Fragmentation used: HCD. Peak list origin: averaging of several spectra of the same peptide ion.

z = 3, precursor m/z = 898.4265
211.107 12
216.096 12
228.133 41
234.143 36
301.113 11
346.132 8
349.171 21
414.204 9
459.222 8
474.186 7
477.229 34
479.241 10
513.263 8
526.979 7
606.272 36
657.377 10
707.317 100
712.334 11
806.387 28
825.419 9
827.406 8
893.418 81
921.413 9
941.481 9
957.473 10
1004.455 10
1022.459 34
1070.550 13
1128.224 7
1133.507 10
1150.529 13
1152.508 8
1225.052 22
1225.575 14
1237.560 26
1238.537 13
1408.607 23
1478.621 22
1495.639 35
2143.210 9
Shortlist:
#1 VQWK(ox)VDNALQSGNSQESVTEQDSK [confident]
Modified residues: oxidation on K4 | Theoretical neutral mass: 2692.2576 Da | Backbone bonds with an ion: 17 of 23
Marked peaks:
- 234.14: y2
- 349.17: y3
- 477.23: y4
- 606.27: y5
- 707.32: y6
- 806.39: y7
- 893.42: y8
- 1022.46: y9
- 1150.53: y10
- 1237.56: y11
- 1408.61: y13
- 1495.64: y14
- 228.13: b2
- 414.20: b3
- 657.38: b5
- 957.47: b8
- 479.24: b8 2+
- 1070.55: b9
- 459.22: y4-H2O
- 1004.46: y9-H2O
- 1133.51: y10-NH3
- 1478.62: y14-NH3
- 1225.05: y22-NH3 2+
- 211.11: b2-NH3
- 827.41: b15-H2O 2+
- 216.10: QS internal
- 301.11: DNA internal
- 346.13: SGNS internal
- 474.19: TEQD internal